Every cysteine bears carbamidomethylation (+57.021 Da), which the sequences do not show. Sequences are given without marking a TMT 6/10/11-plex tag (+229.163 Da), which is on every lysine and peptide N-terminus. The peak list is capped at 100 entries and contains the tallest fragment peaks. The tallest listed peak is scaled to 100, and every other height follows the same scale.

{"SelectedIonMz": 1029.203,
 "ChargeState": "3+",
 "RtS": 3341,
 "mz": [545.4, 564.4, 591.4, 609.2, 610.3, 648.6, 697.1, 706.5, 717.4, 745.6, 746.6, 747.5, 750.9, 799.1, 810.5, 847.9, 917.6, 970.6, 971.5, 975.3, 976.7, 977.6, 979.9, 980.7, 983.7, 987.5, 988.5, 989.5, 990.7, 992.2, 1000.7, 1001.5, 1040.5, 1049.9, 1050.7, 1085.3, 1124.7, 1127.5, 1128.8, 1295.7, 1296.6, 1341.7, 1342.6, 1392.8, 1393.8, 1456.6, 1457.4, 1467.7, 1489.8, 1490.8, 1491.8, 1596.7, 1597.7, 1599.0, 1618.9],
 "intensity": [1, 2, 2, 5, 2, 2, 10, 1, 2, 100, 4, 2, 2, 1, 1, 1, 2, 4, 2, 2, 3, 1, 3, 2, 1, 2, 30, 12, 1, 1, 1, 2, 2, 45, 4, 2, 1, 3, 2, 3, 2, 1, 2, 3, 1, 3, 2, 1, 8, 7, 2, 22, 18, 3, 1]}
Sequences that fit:
1) AAEIDTSAPPPSTEPPPAPTLAEAAAEVR [probable, 90%]
Modifications: only the fixed ones
Theoretical neutral mass: 3084.5818 Da
Protein's organism: Pelagomonas calceolata
Neutral mass: 3084.587 Da
Order taken from the database: A1-A8, P9-T13, P17-A18, P19-R29
Annotation:
ion	m/z
y15++	745.6
y21++	1049.9
b8	988.5
b14	1596.7
b14 13C	1597.7
b8 13C	989.5
y14++	697.1
y15	1489.8
y15 13C	1490.8
b8-H2O	970.6
y11	1127.5
b18++	979.9
y13	1295.7
y14	1392.8
y13++	648.6
b8-H2O 13C	971.5
y13 13C	1296.6
y14 13C	1393.8
y16	1618.9

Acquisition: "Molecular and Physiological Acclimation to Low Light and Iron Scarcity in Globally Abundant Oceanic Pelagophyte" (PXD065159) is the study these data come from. Species: Pelagomonas calceolata. Conditions of this sample: strain: CCMP1756; material: cells; medium: Aquil synthetic seawater; mixed conditions: iron replete, deplete and resupply at high and low light, day and night, plus pooled reference; fraction: 9. The sample was digested using trypsin. Spectra from LTQ Orbitrap Velos, fragmentation method CID. Fragment masses are of low resolution, good to about 0.5 m/z.